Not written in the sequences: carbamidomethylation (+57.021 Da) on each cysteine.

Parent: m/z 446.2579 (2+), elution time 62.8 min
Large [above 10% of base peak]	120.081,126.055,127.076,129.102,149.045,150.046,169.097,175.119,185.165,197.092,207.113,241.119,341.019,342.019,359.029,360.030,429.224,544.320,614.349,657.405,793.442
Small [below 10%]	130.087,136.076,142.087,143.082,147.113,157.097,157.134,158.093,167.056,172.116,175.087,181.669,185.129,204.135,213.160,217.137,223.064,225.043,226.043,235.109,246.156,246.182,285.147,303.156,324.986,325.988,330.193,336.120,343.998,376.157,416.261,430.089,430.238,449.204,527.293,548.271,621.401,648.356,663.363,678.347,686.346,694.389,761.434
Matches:
#1 SFIQQIR - 0.90
Molecular formula: C40H66N12O11 | Source protein: HTH-type transcriptional regulator AldR (aldR, O33321) | Location: 112-118 | Species: Mycobacterium tuberculosis | Residues whose order the peaks leave open: S1-F2, Q5-I6
Peaks accounted for:
y5: 657.405
a2: 207.113
y1: 175.119
immonium F: 120.081
y4: 544.320
y1-NH3: 158.093
b2: 235.109
y3: 416.261
y4-NH3: 527.293

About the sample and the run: Sample origin: Mycobacterium tuberculosis H37Rv. The digest was prepared with trypsin. The spectra were recorded on Orbitrap Eclipse.